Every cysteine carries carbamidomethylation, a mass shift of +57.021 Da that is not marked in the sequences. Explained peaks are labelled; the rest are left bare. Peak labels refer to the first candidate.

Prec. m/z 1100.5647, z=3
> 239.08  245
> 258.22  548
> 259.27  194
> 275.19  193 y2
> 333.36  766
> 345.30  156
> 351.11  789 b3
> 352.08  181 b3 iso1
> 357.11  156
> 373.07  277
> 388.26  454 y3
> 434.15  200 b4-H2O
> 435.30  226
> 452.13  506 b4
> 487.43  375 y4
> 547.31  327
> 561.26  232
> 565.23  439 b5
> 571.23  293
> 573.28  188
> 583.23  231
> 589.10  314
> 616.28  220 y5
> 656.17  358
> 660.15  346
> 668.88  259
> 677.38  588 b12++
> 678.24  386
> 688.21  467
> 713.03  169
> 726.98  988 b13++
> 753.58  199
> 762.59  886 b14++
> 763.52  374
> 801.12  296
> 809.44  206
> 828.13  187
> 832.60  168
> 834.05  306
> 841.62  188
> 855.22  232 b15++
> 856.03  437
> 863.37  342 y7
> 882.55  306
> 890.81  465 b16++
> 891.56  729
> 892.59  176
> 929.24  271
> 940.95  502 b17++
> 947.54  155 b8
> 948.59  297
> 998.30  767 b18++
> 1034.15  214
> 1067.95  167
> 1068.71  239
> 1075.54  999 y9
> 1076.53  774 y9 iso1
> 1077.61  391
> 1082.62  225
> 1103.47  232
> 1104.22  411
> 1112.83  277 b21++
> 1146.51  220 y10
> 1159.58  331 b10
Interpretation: NVHTILIRPDGHVAWAVDASAPDCSEVIQK via the M+1 peak - strong
Elemental formula: C144H228N42O45S | Theoretical neutral mass: 3297.6564 Da | Neutral mass: 3298.672 Da (M+1 peak)

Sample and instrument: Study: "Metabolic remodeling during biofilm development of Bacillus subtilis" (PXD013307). Derived from Bacillus subtilis subsp. subtilis NCIB 3610 = ATCC 6051 = DSM 10. Sample conditions: strain: NCIB 3610; material: pellicle biofilm cells; time: 28 h. The proteins were cleaved with trypsin. Precursor fragmentation: HCD. Expect fragment mass errors of up to 0.5 m/z.